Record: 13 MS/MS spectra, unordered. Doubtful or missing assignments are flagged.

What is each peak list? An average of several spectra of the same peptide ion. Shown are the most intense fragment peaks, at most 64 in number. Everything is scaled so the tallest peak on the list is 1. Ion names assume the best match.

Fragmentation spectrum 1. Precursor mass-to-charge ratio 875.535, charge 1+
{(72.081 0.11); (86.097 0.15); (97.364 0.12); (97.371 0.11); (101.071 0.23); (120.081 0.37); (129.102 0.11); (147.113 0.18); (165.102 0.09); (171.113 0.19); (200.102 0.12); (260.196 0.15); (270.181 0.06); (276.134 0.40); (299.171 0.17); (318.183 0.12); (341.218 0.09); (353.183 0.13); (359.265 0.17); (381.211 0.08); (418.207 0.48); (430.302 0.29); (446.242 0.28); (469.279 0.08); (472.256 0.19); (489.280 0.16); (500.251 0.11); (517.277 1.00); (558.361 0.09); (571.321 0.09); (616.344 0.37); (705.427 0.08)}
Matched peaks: 147.113 is y(1) +K | 260.196 is y(2) +I | 359.265 is y(3) +V | 430.302 is y(4) +A | 558.361 is y(5) +Q | 705.427 is y(6) +F | 171.113 is b(2) +VA | 318.183 is b(3) +F | 446.242 is b(4) +Q | 517.277 is b(5) +A | 616.344 is b(6) +V | 129.102 is y(1)-H2O | 500.251 is b(5)-NH3 | 489.280 is a(5) | 200.102 is internal QA | 276.134 is internal FQ | 299.171 is internal QAV | 418.207 is internal AFQA | 72.081 is imm. V | 86.097 is imm. L/I | 101.071 is imm. Q | 120.081 is imm. F
Candidate: VAFQAVIK, high
Molecular formula: C42H70N10O10
Source protein: Large ribosomal subunit protein bL20 (rplT, P0A7L3)
Species: Escherichia coli
Residues the ladder does not order: V1-A2

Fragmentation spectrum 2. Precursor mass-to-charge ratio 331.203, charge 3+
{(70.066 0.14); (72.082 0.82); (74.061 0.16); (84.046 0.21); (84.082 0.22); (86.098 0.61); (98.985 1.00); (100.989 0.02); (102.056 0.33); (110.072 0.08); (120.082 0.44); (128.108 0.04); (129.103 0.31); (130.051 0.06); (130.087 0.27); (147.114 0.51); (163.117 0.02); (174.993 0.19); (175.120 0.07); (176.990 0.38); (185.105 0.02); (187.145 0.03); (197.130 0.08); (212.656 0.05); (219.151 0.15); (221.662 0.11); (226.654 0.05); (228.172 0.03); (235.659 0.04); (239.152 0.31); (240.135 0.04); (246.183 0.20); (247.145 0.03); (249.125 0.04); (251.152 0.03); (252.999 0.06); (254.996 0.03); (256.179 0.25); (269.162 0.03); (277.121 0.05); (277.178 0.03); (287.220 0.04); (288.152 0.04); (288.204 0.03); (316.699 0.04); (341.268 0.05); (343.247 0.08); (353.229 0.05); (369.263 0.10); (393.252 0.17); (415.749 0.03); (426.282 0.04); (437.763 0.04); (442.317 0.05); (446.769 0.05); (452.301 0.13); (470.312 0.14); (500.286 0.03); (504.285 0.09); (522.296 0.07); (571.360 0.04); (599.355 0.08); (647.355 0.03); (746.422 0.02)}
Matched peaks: 147.114 is y(1) +K | 74.061 is y(1)²⁺ | 246.183 is y(2) +V | 393.252 is y(3) +F | 197.130 is y(3)²⁺ | 522.296 is y(4) +E | 446.769 is y(7)²⁺ +RLT | 256.179 is b(2) +VR | 369.263 is b(3) +L | 470.312 is b(4) +T | 235.659 is b(4)²⁺ | 599.355 is b(5) +E | 746.422 is b(6) +F | 129.103 is y(1)-H2O | 130.087 is y(1)-NH3 | 228.172 is y(2)-H2O | 504.285 is y(4)-H2O | 437.763 is y(7)-H2O²⁺ | 239.152 is b(2)-NH3 | 120.082 is b(2)-NH3²⁺ | 452.301 is b(4)-H2O | 226.654 is b(4)-H2O²⁺ | 341.268 is a(3) | 442.317 is a(4) | 571.360 is a(5) | 219.151 is internal FV-CO | 247.145 is internal FV | 249.125 is internal EF-CO | 277.121 is internal EF | 500.286 is internal RLTE | 72.082 is imm. V | 84.046 is imm. E-H2O | 84.082 is imm. K-NH3 | 86.098 is imm. L/I | 102.056 is imm. E
Candidate: VRLTEFVK, high
Molecular formula: C46H78N12O12
Residues the ladder does not order: none

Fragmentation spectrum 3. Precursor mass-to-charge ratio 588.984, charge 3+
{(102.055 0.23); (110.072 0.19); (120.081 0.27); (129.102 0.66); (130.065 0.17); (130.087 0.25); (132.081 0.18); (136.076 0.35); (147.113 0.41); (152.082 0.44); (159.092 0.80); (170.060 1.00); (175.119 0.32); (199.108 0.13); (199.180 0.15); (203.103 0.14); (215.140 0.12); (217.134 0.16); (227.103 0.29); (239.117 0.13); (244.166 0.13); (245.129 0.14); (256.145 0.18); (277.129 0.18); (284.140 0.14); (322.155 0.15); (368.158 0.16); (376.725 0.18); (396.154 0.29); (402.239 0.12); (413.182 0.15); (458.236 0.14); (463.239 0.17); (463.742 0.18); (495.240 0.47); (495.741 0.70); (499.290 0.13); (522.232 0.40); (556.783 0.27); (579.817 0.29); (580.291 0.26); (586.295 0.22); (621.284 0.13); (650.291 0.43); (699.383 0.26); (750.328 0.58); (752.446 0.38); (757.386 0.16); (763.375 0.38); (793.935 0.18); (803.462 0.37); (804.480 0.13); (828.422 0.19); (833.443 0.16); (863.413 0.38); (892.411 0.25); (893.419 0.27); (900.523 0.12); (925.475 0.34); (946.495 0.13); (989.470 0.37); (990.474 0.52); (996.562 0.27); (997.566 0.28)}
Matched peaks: 147.113 is y(1) +K | 621.284 is b(5) | 750.328 is b(6) +E | 863.413 is b(7) +L | 129.102 is y(1)-H2O | 130.087 is y(1)-NH3 | 757.386 is y(7)-NH3 | 997.566 is y(9)-H2O | 499.290 is y(9)-H2O²⁺ | 102.055 is imm. E | 136.076 is imm. Y
Candidate: TVYEQELKDLTAQVK, fairly high
Molecular formula: C78H129N19O27
Residues the ladder does not order: T1-Q5, K8-V14

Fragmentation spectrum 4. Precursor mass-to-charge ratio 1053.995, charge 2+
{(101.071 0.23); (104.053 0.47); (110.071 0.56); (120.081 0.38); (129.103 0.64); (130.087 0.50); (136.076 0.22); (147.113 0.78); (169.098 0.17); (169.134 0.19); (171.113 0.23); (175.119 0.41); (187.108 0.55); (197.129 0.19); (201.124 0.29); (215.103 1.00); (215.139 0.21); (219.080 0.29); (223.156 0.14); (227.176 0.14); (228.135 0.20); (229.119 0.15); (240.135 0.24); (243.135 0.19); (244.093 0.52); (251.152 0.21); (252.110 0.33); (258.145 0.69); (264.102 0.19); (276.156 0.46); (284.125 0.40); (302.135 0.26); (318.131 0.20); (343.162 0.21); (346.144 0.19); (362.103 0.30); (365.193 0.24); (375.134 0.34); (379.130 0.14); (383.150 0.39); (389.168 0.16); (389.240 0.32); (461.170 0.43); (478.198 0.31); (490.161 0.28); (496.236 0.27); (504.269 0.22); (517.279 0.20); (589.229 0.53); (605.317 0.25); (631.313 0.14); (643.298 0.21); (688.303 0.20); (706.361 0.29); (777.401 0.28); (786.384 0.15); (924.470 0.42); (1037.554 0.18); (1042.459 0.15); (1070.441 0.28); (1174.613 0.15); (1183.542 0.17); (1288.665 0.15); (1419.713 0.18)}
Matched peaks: 147.113 is y(1) +K | 276.156 is y(2) +E | 389.240 is y(3) +L | 504.269 is y(4) +D | 605.317 is y(5) +T | 706.361 is y(6) +T | 777.401 is y(7) +A | 924.470 is y(8) +F | 1037.554 is y(9) +L | 1174.613 is y(10) +H | 1288.665 is y(11) +N | 1419.713 is y(12) +M | 215.103 is b(2) +VD | 346.144 is b(3) +M | 461.170 is b(4) +D | 589.229 is b(5) +Q | 688.303 is b(6) +V | 1070.441 is b(9) +MNH | 129.103 is y(1)-H2O | 130.087 is y(1)-NH3 | 258.145 is y(2)-H2O | 187.108 is a(2) | 1042.459 is a(9) | 201.124 is internal DL-CO | 215.139 is internal LE-CO | 223.156 is internal HL-CO | 228.135 is internal QV | 229.119 is internal DL | 243.135 is internal LE | 244.093 is internal DQ | 251.152 is internal HL | 252.110 is internal NH | 318.131 is internal TTD | 343.162 is internal DQV | 362.103 is internal DMD | 365.193 is internal NHL | 375.134 is internal MDQ | 383.150 is internal MNH | 389.168 is internal ATTD | 490.161 is internal DMDQ | 496.236 is internal MNHL | 101.071 is imm. Q | 104.053 is imm. M | 110.071 is imm. H | 120.081 is imm. F
Candidate: VDMDQVMNHLFATTDLEK, high
Molecular formula: C90H143N23O31S2
Source protein: DNA topoisomerase 4 subunit A (parC, P0AFI2)
Species: Escherichia coli
Residues the ladder does not order: V1-D2

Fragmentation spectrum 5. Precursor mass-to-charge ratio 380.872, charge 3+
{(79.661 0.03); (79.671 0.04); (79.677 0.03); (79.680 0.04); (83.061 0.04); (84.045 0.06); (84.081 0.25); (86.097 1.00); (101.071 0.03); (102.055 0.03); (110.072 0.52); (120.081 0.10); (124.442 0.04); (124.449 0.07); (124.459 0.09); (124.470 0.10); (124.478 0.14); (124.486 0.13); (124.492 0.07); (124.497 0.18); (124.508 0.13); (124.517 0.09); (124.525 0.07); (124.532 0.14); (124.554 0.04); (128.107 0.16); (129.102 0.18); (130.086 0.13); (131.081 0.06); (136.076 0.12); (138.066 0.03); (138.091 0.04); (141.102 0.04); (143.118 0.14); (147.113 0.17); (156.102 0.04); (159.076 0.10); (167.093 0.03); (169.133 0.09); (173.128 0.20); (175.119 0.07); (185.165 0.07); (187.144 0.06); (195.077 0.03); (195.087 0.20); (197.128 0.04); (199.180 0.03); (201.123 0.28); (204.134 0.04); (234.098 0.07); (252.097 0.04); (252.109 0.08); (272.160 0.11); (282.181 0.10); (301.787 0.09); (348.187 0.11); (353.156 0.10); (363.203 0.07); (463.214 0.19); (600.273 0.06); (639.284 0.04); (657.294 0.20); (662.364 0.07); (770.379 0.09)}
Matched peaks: 147.113 is y(1) +K | 204.134 is y(2) +G | 348.187 is y(4) +GS | 463.214 is y(5) +N[Deamidated] | 600.273 is y(6) +H | 657.294 is y(7) +G | 770.379 is y(8) +I | 201.123 is b(2) +VT | 129.102 is y(1)-H2O | 130.086 is y(1)-NH3 | 639.284 is y(7)-H2O | 173.128 is a(2) | 131.081 is internal TG-CO | 159.076 is internal TG | 167.093 is internal GH-CO | 195.087 is internal GH | 272.160 is internal TGL | 84.081 is imm. K-NH3 | 86.097 is imm. L/I | 110.072 is imm. H
Candidate: VTGLIGHN[Deamidated]GSGK, high
Molecular formula: C48H81N15O17
Source protein: Iron(3+)-hydroxamate import ATP-binding protein FhuC (fhuC, P07821)
Species: Escherichia coli
Residues the ladder does not order: V1-T2, G3-L4, G9-S10

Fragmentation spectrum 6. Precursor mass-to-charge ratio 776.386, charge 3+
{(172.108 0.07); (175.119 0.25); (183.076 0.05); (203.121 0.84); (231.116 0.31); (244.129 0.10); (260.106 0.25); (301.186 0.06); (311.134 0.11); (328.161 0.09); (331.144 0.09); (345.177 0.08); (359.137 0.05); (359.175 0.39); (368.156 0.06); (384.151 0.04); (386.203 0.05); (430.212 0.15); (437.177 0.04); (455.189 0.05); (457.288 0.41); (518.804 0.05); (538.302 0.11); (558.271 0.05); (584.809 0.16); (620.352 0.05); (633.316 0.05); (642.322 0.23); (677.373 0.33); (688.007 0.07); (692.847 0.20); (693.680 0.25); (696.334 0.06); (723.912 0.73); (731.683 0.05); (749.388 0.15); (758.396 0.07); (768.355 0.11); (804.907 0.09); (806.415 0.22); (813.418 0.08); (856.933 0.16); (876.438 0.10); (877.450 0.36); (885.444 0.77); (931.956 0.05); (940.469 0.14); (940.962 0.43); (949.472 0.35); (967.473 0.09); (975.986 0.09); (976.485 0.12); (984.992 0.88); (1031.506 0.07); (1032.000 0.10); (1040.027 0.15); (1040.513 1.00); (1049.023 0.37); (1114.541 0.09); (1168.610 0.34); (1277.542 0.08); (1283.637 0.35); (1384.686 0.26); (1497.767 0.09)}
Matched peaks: 175.119 is y(1) +R | 457.288 is y(4) +PGK | 620.352 is y(5) +Y | 677.373 is y(6) +G | 806.415 is y(7) +E | 877.450 is y(8) +A | 1040.513 is y(9) +Y | 1168.610 is y(10) +K | 584.809 is y(10)²⁺ | 1283.637 is y(11) +N[Deamidated] | 642.322 is y(11)²⁺ | 1384.686 is y(12) +T | 692.847 is y(12)²⁺ | 1497.767 is y(13) +L | 749.388 is y(13)²⁺ | 813.418 is y(14)²⁺ +Q | 856.933 is y(15)²⁺ +S | 885.444 is y(16)²⁺ +G | 949.472 is y(17)²⁺ +Q | 984.992 is y(18)²⁺ +A | 1049.023 is y(19)²⁺ +Q | 1114.541 is y(20)²⁺ +M | 231.116 is b(2) +VM | 359.175 is b(3) +Q | 430.212 is b(4) +A | 558.271 is b(5) +Q | 172.108 is y(3)-NH3²⁺ | 633.316 is y(11)-H2O²⁺ | 804.907 is y(14)-NH3²⁺ | 876.438 is y(16)-H2O²⁺ | 940.469 is y(17)-H2O²⁺ | 940.962 is y(17)-NH3²⁺ | 976.485 is y(18)-NH3²⁺ | 203.121 is a(2) | 244.129 is internal N[Deamidated]K | 260.106 is internal MQ | 328.161 is internal QAQ | 331.144 is internal MQA | 345.177 is internal TN[Deamidated]K | 386.203 is internal GSQL
Candidate: VMQAQGSQLTN[Deamidated]KYAEGYPGKR, high
Molecular formula: C100H159N29O33S
Source protein: Serine hydroxymethyltransferase (glyA, P0A825)
Species: Escherichia coli
Residues the ladder does not order: P18-K20

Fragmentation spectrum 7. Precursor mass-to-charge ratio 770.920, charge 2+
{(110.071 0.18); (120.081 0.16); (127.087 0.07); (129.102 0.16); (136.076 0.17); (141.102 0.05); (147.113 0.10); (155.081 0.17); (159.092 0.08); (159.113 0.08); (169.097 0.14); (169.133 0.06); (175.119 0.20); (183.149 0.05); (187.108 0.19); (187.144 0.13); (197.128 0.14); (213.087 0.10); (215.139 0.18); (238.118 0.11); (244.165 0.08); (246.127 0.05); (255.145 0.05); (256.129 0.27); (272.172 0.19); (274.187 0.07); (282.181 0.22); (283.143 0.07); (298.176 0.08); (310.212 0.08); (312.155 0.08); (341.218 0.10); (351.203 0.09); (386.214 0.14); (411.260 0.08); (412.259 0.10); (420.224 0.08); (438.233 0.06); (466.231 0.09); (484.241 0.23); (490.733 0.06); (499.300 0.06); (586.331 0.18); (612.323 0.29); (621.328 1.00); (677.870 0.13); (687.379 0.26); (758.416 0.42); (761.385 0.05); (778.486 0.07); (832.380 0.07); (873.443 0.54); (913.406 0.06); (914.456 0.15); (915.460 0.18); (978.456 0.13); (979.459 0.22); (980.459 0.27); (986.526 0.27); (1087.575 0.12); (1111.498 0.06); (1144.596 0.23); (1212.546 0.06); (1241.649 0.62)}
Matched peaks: 175.119 is y(1) +R | 272.172 is y(2) +P | 386.214 is y(3) +N | 499.300 is y(4) +I | 586.331 is y(5) +S | 687.379 is y(6) +T | 758.416 is y(7) +A | 873.443 is y(8) +D | 986.526 is y(9) +L | 1087.575 is y(10) +T | 1144.596 is y(11) +G | 1241.649 is y(12) +P | 621.328 is y(12)²⁺ | 677.870 is y(13)²⁺ +L | 187.108 is b(2) +VS | 255.145 is y(2)-NH3 | 612.323 is y(12)-H2O²⁺ | 169.097 is b(2)-H2O | 282.181 is b(3)-H2O | 159.113 is a(2) | 127.087 is internal PG-CO | 155.081 is internal PG | 187.144 is internal TL-CO | 197.128 is internal TL-H2O | 215.139 is internal TL | 238.118 is internal PGT-H2O | 256.129 is internal PGT | 298.176 is internal SLP | 484.241 is internal PGTLD
Candidate: VSLPGTLDATSINPR, high
Molecular formula: C66H113N19O23
Source protein: Protein AsmA (asmA, P28249)
Species: Escherichia coli
Residues the ladder does not order: V1-S2

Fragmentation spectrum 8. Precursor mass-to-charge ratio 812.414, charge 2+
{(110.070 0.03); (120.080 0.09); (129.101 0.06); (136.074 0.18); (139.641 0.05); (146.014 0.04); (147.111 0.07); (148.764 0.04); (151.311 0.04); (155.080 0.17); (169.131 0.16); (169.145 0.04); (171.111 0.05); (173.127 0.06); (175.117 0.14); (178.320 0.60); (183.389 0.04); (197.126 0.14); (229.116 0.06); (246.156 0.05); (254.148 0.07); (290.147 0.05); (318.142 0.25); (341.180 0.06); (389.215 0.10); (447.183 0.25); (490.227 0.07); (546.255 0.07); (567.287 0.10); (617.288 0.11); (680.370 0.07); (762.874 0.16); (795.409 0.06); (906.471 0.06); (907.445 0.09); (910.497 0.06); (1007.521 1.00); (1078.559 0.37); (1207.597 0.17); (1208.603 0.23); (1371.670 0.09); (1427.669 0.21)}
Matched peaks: 175.117 is y(1) +R | 246.156 is y(2) +A | 567.287 is y(5) +AYS | 680.370 is y(6) +L | 910.497 is y(8) +VM | 1007.521 is y(9) +P | 1078.559 is y(10) +A | 1207.597 is y(11) +E | 1427.669 is y(13) +GY | 762.874 is y(14)²⁺ +P | 197.126 is b(2) +VP | 254.148 is b(3) +G | 546.255 is b(5) +YE | 617.288 is b(6) +A | 795.409 is b(8)-H2O | 169.131 is a(2) | 155.080 is internal PG | 318.142 is internal PGY | 447.183 is internal PGYE | 136.074 is imm. Y | 1208.603 is y(11)+i
Candidate: VPGYEAPVMLAYSAR, high
Molecular formula: C74H114N18O21S
Source protein: Glutamine synthetase (glnA, P0A9C5)
Species: Escherichia coli
Residues the ladder does not order: V8-M9, A11-S13

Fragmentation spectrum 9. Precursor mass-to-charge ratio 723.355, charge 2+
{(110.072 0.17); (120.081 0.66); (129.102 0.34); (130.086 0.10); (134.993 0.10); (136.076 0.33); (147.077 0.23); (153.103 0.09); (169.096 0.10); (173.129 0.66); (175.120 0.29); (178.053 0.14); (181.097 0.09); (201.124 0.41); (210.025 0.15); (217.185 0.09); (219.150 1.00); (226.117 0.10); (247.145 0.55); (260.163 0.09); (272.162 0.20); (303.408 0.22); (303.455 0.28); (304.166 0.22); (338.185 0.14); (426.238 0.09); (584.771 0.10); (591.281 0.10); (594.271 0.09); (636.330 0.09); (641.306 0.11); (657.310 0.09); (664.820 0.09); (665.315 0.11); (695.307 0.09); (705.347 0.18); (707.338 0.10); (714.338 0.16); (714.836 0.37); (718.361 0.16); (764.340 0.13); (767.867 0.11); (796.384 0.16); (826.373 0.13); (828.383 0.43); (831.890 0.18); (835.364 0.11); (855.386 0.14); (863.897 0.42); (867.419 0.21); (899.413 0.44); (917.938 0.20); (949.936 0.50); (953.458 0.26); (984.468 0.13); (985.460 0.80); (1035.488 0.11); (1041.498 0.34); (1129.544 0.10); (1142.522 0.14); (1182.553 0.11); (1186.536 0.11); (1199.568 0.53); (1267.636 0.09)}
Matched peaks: 147.077 is y(2) +GA | 260.163 is y(3) +L | 826.373 is y(9) | 984.468 is y(11) +GT | 1041.498 is y(12) +G | 1142.522 is y(13) +T | 1199.568 is y(14) +G | 247.145 is b(2) +VF | 304.166 is b(3) +G | 1129.544 is b(12) | 1186.536 is b(13) +G | 636.330 is y(7)-H2O | 591.281 is y(14)-H2O²⁺ | 664.820 is y(15)-H2O²⁺ | 584.771 is b(13)-H2O²⁺ | 641.306 is b(14)-H2O²⁺ | 219.150 is a(2) | 714.338 is prec-H2O²⁺ | 714.836 is prec-NH3²⁺ | 338.185 is internal HSL | 110.072 is imm. H | 120.081 is imm. F | 665.315 is y(15)-H2O²⁺+i
Candidate: VFGTGGTGDHSLGLGA, high
Molecular formula: C62H96N18O22
Residues the ladder does not order: V1-F2, G6-T7, G8-L12, G15-A16

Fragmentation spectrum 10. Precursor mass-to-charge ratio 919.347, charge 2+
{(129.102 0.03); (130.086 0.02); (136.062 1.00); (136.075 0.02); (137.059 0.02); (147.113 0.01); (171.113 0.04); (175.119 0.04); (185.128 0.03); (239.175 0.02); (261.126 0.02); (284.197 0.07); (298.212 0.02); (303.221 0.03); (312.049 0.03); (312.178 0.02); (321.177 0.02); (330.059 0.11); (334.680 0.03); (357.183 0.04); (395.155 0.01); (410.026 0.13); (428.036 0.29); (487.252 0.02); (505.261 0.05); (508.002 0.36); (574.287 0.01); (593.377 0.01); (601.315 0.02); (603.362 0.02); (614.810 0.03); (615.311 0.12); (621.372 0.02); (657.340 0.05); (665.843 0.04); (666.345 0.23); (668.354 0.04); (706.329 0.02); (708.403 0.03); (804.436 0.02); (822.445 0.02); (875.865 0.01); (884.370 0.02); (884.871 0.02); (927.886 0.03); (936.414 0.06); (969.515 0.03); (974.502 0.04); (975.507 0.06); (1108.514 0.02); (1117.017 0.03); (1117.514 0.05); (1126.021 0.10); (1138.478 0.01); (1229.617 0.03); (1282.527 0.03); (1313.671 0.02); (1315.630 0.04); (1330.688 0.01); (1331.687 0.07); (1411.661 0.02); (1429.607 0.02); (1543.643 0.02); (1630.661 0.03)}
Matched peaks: 171.113 is b(2) +VA | 284.197 is b(3) +L | 621.372 is b(6) +LSH | 708.403 is b(7) +S | 822.445 is b(8) +N | 969.515 is b(9) +F | 603.362 is b(6)-H2O | 804.436 is b(8)-H2O | 505.261 is b(10)-NH3²⁺ | 593.377 is a(6)
Candidate: VALLSHSNFGS[Phospho]SDC[Carbamidomethyl]PS[Phospho], low / VALLSHSNFGSS[Phospho]DC[Carbamidomethyl]PS[Phospho], very low / VALLSHSNFGS[Phospho]S[Phospho]DC[Carbamidomethyl]PS, very low
Source protein: NADP-dependent malic enzyme (maeB, P76558)
Species: Escherichia coli

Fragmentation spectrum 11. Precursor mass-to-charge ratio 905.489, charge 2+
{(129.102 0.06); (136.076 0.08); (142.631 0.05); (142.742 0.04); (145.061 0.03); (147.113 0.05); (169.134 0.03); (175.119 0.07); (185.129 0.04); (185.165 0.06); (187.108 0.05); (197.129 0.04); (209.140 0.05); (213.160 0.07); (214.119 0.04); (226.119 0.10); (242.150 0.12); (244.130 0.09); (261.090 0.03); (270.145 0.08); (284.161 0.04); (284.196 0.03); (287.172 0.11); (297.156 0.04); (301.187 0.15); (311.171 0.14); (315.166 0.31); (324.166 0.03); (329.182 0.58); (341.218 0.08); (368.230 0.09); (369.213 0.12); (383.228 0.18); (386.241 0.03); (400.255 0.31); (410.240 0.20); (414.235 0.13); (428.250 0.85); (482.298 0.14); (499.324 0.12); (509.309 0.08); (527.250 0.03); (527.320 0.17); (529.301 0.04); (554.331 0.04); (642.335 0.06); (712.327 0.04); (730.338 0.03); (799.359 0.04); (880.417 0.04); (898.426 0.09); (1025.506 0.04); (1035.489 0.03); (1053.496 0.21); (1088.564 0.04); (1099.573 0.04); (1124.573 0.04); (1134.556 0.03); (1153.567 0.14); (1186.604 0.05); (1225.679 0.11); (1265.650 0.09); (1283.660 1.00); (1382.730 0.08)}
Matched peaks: 368.230 is y(3) +HVL | 554.331 is y(5) +SV | 1099.573 is y(11) | 1186.604 is y(12) +S | 1283.660 is y(13) +P | 642.335 is y(13)²⁺ | 1382.730 is y(14) +V | 187.108 is b(2) +VS | 244.130 is b(3) +G | 315.166 is b(4) +A | 428.250 is b(5) +L | 527.320 is b(6) +V | 213.160 is y(2)-H2O | 1265.650 is y(13)-H2O | 226.119 is b(3)-H2O | 297.156 is b(4)-H2O | 410.240 is b(5)-H2O | 509.309 is b(6)-H2O | 287.172 is a(4) | 400.255 is a(5) | 499.324 is a(6) | 145.061 is internal SG | 169.134 is internal VP-CO | 185.129 is internal AL | 197.129 is internal VP | 242.150 is internal GAL | 284.161 is internal VPS | 284.196 is internal ALV | 324.166 is internal SVH | 329.182 is internal SGAL | 341.218 is internal GALV
Candidate: VSGALVPSGTTNTASVHVL, high
Molecular formula: C78H132N22O27
Source protein: Pyruvate kinase I (pykF, P0AD61)
Species: Escherichia coli
Residues the ladder does not order: V1-S2, G9-A14, S15-V16, H17-L19

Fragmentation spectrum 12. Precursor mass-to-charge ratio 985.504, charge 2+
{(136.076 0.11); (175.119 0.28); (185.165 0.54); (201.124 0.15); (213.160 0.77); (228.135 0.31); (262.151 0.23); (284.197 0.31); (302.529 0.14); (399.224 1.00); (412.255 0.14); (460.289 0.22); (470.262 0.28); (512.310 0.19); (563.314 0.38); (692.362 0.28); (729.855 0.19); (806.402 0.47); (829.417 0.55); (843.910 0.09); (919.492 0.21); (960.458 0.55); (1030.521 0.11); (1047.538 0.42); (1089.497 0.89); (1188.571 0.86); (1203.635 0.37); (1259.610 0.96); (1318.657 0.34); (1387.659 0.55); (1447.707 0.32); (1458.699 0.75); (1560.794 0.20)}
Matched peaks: 175.119 is y(1) +R | 262.151 is y(2) +S | 563.314 is y(5) +STI | 692.362 is y(6) +E | 829.417 is y(7) +H | 960.458 is y(8) +M | 1089.497 is y(9) +E | 1188.571 is y(10) +V | 1259.610 is y(11) +A | 1387.659 is y(12) +Q | 1458.699 is y(13) +A | 729.855 is y(13)²⁺ | 843.910 is y(15)²⁺ +DI | 213.160 is b(2) +VL | 284.197 is b(3) +A | 399.224 is b(4) +D | 512.310 is b(5) +I | 185.165 is a(2) | 201.124 is internal IS
Candidate: VLADIAQAVEMHESTISR, high
Molecular formula: C83H140N24O29S
Source protein: RNA polymerase sigma-54 factor (rpoN, P24255)
Species: Escherichia coli
Residues the ladder does not order: V1-L2, S14-I16

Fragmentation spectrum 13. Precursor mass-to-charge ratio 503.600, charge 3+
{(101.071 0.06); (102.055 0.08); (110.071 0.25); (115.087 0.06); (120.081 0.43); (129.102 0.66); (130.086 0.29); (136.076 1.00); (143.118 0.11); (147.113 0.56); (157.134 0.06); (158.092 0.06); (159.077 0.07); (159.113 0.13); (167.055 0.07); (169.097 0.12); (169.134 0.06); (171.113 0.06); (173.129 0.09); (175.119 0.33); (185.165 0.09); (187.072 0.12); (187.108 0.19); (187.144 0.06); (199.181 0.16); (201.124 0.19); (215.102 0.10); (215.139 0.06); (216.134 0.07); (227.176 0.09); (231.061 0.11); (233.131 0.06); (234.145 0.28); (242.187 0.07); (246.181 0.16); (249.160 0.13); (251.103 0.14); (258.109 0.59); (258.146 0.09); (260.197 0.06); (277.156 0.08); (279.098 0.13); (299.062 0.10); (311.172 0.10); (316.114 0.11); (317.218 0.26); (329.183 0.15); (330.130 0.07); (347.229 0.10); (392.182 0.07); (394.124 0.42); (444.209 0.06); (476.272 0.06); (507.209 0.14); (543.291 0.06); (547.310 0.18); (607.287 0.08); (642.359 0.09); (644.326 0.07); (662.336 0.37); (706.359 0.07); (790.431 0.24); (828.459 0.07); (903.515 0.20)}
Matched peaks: 147.113 is y(1) +K | 234.145 is y(2) +S | 347.229 is y(3) +L | 476.272 is y(4) +E | 547.310 is y(5) +A | 662.336 is y(6) +N[Deamidated] | 790.431 is y(7) +K | 903.515 is y(8) +I | 215.102 is b(2) +VD | 330.130 is b(3) +D | 129.102 is y(1)-H2O | 130.086 is y(1)-NH3 | 216.134 is y(2)-H2O | 644.326 is y(6)-H2O | 187.108 is a(2) | 316.114 is internal N[Deamidated]AE | 392.182 is internal DYI | 394.124 is internal DDY | 444.209 is internal KN[Deamidated]AE | 507.209 is internal DDYI | 102.055 is imm. E | 136.076 is imm. Y
Candidate: VDDYIIKN[Deamidated]AELSK, high
Molecular formula: C67H109N15O24
Source protein: Pole-localizer protein TmaR (tmaR, P0A8M6)
Species: Escherichia coli
Residues the ladder does not order: V1-D2, Y4-I5

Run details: Sample organism: Escherichia coli. The fragments were produced by HCD.